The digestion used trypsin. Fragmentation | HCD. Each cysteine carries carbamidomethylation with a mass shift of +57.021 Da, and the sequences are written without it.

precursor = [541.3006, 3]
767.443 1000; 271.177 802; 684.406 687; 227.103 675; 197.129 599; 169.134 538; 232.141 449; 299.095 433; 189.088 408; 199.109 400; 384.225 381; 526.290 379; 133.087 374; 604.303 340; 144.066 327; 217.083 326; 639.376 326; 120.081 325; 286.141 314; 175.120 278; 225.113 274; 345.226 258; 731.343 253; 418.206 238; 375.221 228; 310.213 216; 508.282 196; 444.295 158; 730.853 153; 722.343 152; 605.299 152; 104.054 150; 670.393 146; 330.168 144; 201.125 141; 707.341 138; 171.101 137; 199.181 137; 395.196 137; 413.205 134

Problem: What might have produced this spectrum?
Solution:
1. DTPVLSELPEPVVAR [99%]

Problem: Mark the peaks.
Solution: {"y1+ +R": 175.120, "y3+ +VA": 345.226, "y4+ +V": 444.295, "y5++ +P": 271.177, "y6+ +E": 670.393, "y7+ +P": 767.443, "y7++": 384.225, "b2+ +DT": 217.083, "b4+ +PV": 413.205, "b5+ +L": 526.290, "y7-H2O++": 375.221, "b4-H2O+": 395.196, "b5-H2O+": 508.282, "a2+": 189.088, "a3+": 286.141, "internal PVL": 310.213, "internal LSE": 330.168, "internal PVLSEL": 639.376}

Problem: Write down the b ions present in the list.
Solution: b2, b4 and b5.

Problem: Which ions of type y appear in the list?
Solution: y1, y3, y4, y5, y6 and y7.

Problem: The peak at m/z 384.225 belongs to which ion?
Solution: The signal at m/z 384.225 is annotated y7++: the last 7 residues (PEPVVAR), charge 2+.

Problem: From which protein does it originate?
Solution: Adipocyte enhancer-binding protein 1 (AEBP1, Q8IUX7), residues 504 to 518.